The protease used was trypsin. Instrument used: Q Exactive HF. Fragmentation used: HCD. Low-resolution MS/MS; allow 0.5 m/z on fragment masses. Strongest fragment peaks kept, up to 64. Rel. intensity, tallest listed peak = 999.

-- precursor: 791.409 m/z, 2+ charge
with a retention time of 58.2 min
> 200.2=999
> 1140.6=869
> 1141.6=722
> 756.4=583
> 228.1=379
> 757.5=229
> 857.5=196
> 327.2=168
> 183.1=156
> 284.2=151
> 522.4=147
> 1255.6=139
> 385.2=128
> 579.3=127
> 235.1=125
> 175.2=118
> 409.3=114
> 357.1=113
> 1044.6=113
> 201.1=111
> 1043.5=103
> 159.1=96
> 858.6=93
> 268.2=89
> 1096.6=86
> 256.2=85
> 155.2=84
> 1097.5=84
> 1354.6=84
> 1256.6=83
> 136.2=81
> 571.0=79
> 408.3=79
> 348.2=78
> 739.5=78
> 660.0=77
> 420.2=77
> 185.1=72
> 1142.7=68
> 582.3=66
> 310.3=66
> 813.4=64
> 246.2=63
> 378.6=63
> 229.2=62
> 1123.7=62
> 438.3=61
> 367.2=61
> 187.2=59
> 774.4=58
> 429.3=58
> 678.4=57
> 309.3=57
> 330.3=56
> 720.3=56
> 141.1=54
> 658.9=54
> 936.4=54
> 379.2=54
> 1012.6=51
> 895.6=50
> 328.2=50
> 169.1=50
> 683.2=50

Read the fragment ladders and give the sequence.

The neutral mass of the precursor (m/z 791.409, 2+) is 1580.803 Da.

y series, C-terminal residue first, counted from water plus a proton (19.018):
y1 175.2: +156.2 = R
y2 246.2: +71.0 = A
y3 409.3: +163.1 = Y
y? 756.4: +347.1 = unidentified residues
y? 857.5: +101.1 = T
y? 1043.5: +186.0 = W
y? 1140.6: +97.1 = P
y? 1255.6: +115.0 = D
y? 1354.6: +99.0 = V
MH+ minus the last y ion: 227.2 = perhaps A + R, or K/Q + V, or L/I + N (order unknown)

b ions in order from the N-terminus, measured from a proton (1.007):
b2 228.1: +227.1 = perhaps A + R, or K/Q + V, or L/I + N (order unknown)
b3 327.2: +99.1 = V

That gives {227.1}VDPWT{347.1}YAR; these steps do not settle the rest.

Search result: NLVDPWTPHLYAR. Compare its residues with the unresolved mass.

Gap 227.1 -> NL (227.127)
Gap 347.1 -> PHL (347.196)
Peptide mass: 1580.810 Da (calculated).

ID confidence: 0.99
Peak identities:
136.2 Y immonium
159.1 W immonium
175.2 y1
200.2 a2
228.1 b2
246.2 y2
309.3 b3-H2O
310.3 b3-NH3
327.2 b3
409.3 y3
420.2 y7-H2O(2+)
429.3 y7(2+)
522.4 y4 or y8(2+)
571.0 y9(2+)
739.5 y6-NH3
756.4 y6
757.5 y6 isotope
857.5 y7
858.6 y7 isotope
895.6 a8
1043.5 y8
1123.7 y9-NH3
1140.6 y9
1141.6 y9 isotope
1255.6 y10
1256.6 y10 isotope
1354.6 y11